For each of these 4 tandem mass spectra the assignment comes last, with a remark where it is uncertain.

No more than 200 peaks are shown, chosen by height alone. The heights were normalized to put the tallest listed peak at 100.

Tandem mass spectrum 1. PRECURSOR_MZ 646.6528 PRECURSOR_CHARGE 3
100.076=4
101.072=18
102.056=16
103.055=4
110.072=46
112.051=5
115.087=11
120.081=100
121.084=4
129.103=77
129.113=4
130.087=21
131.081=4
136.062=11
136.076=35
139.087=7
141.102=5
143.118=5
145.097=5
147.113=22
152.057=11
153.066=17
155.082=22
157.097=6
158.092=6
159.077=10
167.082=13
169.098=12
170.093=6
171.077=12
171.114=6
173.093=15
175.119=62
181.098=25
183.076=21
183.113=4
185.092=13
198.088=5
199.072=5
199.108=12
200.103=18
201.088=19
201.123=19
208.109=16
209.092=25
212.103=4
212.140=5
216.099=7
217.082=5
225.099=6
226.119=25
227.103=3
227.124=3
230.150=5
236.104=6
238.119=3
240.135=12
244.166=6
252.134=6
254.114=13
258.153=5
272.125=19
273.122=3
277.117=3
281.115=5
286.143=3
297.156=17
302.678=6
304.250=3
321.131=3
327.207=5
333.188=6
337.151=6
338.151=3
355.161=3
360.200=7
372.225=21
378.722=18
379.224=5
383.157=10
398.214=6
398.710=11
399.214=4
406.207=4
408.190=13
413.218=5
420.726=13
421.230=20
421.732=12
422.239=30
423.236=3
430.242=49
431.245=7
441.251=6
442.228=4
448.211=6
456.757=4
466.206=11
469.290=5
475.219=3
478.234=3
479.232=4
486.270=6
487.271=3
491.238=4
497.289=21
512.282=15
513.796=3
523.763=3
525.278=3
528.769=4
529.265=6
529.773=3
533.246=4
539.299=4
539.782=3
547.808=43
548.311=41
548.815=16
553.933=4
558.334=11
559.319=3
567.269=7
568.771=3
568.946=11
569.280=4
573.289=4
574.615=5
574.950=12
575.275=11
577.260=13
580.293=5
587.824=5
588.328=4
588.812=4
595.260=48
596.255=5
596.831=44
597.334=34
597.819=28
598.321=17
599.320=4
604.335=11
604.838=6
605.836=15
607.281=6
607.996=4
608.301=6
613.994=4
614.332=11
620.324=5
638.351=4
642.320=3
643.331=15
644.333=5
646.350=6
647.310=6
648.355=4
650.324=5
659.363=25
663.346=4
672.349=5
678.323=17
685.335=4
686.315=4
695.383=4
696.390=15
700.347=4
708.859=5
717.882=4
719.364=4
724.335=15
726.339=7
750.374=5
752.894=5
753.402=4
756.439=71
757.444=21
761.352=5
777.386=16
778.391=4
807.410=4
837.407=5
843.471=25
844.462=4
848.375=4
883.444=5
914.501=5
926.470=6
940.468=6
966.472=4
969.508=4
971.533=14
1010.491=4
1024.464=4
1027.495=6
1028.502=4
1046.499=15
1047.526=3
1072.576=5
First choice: RTS(+79.97)AVPSSTGASPTKPSAR - 85% / RT(+79.97)SAVPSSTGASPTKPSAR - 15%
Too few site-determining ions to place the modification firmly.
Annotated peaks for the leading candidate: 129.113: a1, 158.092: y1-NH3, 175.119: y1, 198.088: internal GAS-H2O, 216.099: internal GAS, 254.114: internal PSS-H2O, 258.153: b2, 272.125: internal PSS, 333.188: y3, 378.722: y7++, 379.224: y7++ isotope, 398.214: b4-H3PO4, 399.214: b4-H3PO4 isotope, 413.218: y4-NH3, 422.239: y8++, 430.242: y4, 431.245: y4 isotope, 486.270: y10++, 497.289: b5-H3PO4, 558.334: y5, 567.269: a5, 595.260: b5, 613.994: parent-H3PO4+++, 663.346: y14-H2O++, 672.349: y14++, 756.439: y7, 757.444: y7 isotope, 843.471: y8, 848.375: b8-H2O, 914.501: y9, 926.470: b10-H3PO4, 971.533: y10, 1072.576: y11

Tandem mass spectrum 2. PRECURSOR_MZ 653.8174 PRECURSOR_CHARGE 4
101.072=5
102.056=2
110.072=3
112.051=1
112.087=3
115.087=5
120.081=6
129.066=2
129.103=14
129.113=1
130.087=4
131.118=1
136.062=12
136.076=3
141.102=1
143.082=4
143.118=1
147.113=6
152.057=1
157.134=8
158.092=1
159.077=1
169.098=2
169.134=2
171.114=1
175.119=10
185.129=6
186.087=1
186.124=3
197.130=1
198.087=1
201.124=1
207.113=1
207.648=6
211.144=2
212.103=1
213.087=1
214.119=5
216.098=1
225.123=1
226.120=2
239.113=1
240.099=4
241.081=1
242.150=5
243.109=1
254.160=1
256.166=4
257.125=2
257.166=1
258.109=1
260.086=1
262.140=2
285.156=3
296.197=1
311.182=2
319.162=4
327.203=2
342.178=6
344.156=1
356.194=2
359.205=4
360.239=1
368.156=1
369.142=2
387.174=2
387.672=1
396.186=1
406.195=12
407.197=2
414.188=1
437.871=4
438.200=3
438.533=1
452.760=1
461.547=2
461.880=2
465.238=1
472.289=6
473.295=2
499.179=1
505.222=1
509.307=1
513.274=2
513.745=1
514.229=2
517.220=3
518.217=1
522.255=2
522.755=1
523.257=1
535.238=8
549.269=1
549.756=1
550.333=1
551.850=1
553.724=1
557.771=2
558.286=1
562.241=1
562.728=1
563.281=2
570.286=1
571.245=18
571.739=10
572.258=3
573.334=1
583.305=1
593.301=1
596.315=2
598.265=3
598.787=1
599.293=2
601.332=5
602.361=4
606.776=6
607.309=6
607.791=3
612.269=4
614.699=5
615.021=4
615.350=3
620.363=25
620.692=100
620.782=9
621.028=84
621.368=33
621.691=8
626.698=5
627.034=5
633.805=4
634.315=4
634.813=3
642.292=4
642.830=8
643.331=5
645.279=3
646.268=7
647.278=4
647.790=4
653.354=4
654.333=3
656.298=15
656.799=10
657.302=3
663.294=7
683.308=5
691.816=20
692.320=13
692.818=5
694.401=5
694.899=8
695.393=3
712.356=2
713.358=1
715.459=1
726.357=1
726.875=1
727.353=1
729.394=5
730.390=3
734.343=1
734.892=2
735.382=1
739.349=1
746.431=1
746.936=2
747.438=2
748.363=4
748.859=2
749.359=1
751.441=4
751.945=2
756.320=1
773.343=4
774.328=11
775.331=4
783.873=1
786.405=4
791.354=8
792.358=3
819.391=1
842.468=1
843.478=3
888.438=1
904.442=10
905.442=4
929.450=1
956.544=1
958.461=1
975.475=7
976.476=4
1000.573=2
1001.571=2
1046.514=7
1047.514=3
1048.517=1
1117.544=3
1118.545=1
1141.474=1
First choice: RKS(+79.97)MTNTGANVAALAAALQQESGDK - 35% / RKSMTNT(+79.97)GANVAALAAALQQESGDK - 35% / RKSMT(+79.97)NTGANVAALAAALQQESGDK - 25%
Too few site-determining ions to place the modification firmly.
Annotated peaks for the leading candidate: 101.072: immonium Q, 102.056: immonium E, 112.087: immonium R-NH3, 129.103: y1-H2O, 129.113: a1, 130.087: y1-NH3, 147.113: y1, 214.119: internal AAA, 242.150: internal VAA, 243.109: internal GAN, 256.166: internal AAL, 260.086: internal SGD, 262.140: y2, 285.156: internal ANV, 319.162: y3, 327.203: internal AALA, 342.178: internal GANV, 344.156: internal NTGA, 356.194: internal ANVA, 387.174: y7-H2O++, 387.672: y7-H2O++ isotope, 406.195: y4, 407.197: y4 isotope, 414.188: b11+++, 437.871: b12+++, 461.547: b13+++, 461.880: b13+++ isotope, 465.238: b9-H3PO4++, 505.222: b9-H2O++, 514.229: b9++, 522.255: b10-H3PO4++, 522.755: b10-H3PO4++ isotope, 523.257: b10-H3PO4++ 2nd isotope, 535.238: y5, 562.241: b10-H2O++, 562.728: b10-NH3++, 571.245: b10++, 607.309: b12-H3PO4++, 612.269: b11-NH3++, 620.782: b11++, 642.830: b13-H3PO4++, 643.331: b13-H3PO4++ isotope, 645.279: y6-H2O, 646.268: y6-NH3, 647.790: b12-NH3++, 656.298: b12++, 656.799: b12++ isotope, 657.302: b12++ 2nd isotope, 663.294: y6, 683.308: b13-NH3++, 691.816: b13++, 692.320: b13++ isotope, 692.818: b13++ 2nd isotope, 734.892: b15-H3PO4++, 739.349: b14-H2O++, 748.363: b14++, 748.859: b14++ isotope, 749.359: b14++ 2nd isotope, 773.343: y7-H2O, 774.328: y7-NH3, 775.331: y7-NH3 isotope, 783.873: b15++, 791.354: y7, 792.358: y7 isotope, 819.391: b16++, 904.442: y8, 905.442: y8 isotope, 975.475: y9, 976.476: y9 isotope, 1046.514: y10, 1047.514: y10 isotope, 1048.517: y10 2nd isotope, 1117.544: y11, 1118.545: y11 isotope, 1141.474: b10

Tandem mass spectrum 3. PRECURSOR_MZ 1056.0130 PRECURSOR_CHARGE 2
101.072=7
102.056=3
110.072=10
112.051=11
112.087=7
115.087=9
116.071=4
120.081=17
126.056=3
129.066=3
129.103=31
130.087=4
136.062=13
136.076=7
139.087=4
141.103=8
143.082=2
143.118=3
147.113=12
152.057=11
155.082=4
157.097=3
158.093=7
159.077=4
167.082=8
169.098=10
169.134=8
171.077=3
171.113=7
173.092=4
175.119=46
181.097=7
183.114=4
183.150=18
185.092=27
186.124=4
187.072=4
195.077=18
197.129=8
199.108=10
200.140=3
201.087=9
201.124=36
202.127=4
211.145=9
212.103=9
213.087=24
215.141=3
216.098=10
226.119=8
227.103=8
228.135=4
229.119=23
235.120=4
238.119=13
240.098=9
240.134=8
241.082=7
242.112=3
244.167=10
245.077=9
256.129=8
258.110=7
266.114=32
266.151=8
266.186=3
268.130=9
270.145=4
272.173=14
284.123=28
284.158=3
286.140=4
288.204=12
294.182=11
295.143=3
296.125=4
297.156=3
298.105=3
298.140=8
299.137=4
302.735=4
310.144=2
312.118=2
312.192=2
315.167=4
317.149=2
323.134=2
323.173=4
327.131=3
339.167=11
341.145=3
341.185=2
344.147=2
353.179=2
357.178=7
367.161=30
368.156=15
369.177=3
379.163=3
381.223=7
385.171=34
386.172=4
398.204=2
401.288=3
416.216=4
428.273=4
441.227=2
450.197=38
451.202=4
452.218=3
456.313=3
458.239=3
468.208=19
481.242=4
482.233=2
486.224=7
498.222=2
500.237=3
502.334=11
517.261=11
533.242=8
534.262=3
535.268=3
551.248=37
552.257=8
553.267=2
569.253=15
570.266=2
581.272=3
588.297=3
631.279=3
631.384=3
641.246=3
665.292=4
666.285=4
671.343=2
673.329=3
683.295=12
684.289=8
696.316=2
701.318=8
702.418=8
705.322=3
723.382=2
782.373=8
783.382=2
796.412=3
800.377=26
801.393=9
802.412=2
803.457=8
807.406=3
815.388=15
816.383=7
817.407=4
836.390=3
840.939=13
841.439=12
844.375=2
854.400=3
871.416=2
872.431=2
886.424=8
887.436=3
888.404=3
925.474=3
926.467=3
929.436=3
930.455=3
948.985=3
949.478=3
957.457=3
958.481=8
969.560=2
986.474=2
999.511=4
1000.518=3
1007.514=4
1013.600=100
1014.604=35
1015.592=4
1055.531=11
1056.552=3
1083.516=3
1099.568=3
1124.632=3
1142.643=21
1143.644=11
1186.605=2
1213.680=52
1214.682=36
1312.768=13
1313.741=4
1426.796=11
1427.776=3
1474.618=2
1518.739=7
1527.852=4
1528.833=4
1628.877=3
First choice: (+42.01)-S(+79.97)TATTTNVAEPITAETILR - 80% / (+42.01)-STAT(+79.97)TTNVAEPITAETILR - 10% / (+42.01)-ST(+79.97)ATTTNVAEPITAETILR - 10%
Too few site-determining ions to place the modification firmly.
Annotated peaks for the leading candidate: 102.056: immonium E, 112.087: immonium R-NH3, 158.093: y1-NH3, 175.119: y1, 213.087: b2-H3PO4, 284.123: b3-H3PO4, 288.204: y2, 294.182: internal PIT-H2O, 297.156: internal TNV-H2O, 298.140: internal AEP, 312.192: internal PIT, 315.167: internal TNV, 385.171: b4-H3PO4, 386.172: b4-H3PO4 isotope, 401.288: y3, 416.216: internal TTNV, 486.224: b5-H3PO4, 502.334: y4, 631.384: y5, 701.318: b7-H3PO4, 702.418: y6, 800.377: b8-H3PO4, 803.457: y7, 871.416: b9-H3PO4, 1013.600: y9, 1014.604: y9 isotope, 1124.632: y10-H2O, 1142.643: y10, 1143.644: y10 isotope, 1213.680: y11, 1214.682: y11 isotope, 1312.768: y12, 1426.796: y13, 1527.852: y14, 1628.877: y15

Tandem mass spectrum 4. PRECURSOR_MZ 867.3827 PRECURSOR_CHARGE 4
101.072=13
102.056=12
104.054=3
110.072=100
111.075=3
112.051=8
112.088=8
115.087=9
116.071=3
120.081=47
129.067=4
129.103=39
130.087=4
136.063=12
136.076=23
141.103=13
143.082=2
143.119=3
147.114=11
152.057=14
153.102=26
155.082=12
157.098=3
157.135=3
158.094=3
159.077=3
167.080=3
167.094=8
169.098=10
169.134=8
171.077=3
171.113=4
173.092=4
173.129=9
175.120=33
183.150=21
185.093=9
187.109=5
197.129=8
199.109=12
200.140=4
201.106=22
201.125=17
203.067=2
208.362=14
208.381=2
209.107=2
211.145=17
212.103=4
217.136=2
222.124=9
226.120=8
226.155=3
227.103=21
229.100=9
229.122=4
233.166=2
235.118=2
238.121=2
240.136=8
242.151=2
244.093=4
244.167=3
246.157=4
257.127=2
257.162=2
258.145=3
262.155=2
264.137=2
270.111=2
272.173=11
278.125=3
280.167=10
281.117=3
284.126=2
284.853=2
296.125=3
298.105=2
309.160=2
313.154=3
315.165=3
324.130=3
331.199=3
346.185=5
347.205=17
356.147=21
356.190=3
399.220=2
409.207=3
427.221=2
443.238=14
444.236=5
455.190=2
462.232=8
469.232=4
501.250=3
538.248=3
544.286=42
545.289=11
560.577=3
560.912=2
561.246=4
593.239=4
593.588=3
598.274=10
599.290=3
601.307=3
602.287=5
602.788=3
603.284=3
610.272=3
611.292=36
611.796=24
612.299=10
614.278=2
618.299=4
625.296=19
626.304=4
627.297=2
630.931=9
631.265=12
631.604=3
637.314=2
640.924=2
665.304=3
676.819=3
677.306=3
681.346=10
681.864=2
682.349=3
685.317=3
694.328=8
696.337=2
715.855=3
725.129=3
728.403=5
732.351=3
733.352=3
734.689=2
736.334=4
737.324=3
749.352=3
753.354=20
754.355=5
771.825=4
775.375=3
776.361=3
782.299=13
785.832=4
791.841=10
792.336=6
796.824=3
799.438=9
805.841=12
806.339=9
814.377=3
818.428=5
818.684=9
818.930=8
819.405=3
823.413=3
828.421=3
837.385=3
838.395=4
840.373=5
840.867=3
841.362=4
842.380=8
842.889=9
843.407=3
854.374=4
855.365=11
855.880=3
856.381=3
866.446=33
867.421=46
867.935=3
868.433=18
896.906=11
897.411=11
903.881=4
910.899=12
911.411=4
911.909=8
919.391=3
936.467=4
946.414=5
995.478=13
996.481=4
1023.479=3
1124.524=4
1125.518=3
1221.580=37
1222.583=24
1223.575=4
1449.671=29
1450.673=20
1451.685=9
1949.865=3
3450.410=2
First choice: LPS(+79.97)EGGSGHDAHQLEEGHVPMPEEIQYDTAR - 60% / LPSEGGS(+79.97)GHDAHQLEEGHVPMPEEIQYDTAR - 40%
Too few site-determining ions to place the modification firmly.
Annotated peaks for the leading candidate: 101.072: immonium Q, 102.056: immonium E, 104.054: immonium M, 110.072: immonium H, 111.075: immonium H isotope, 112.088: immonium R-NH3, 136.076: immonium Y, 158.094: y1-NH3, 175.120: y1, 183.150: a2, 211.145: b2, 244.093: internal EGG, 246.157: y2, 280.167: b3-H3PO4, 313.154: y5++, 324.130: internal HDA, 347.205: y3, 356.147: internal PEE, 409.207: b4-H3PO4, 462.232: y4, 469.232: internal PEEI, 602.287: y10-H2O++, 602.788: y10-H2O++ isotope, 603.284: y10-H2O++ 2nd isotope, 611.292: y10++, 611.796: y10++ isotope, 612.299: y10++ 2nd isotope, 625.296: y5, 626.304: y5 isotope, 676.819: y11++, 736.334: y6-NH3, 753.354: y6, 754.355: y6 isotope, 842.380: b17-H3PO4++, 842.889: b17-H3PO4++ isotope, 843.407: y14++, 910.899: b18-H3PO4++, 919.391: b10-H3PO4, 995.478: y8, 996.481: y8 isotope, 1124.524: y9, 1125.518: y9 isotope, 1221.580: y10, 1222.583: y10 isotope, 1449.671: y12, 1450.673: y12 isotope, 1451.685: y12 2nd isotope

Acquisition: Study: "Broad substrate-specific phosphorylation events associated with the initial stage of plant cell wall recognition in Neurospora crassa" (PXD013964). Organism of origin: Neurospora crassa. Experimental condition: strain: FGSC 2489; genotype: wild type; medium: Vogel's salts, pre-grown on 2% sucrose; treatment: D-galacturonic acid + L-rhamnose; dose: 1 mM each; time: 2 minute; extract: IMAC phosphopeptide enrichment. Proteins were proteolysed with trypsin. Instrument of acquisition: Q Exactive.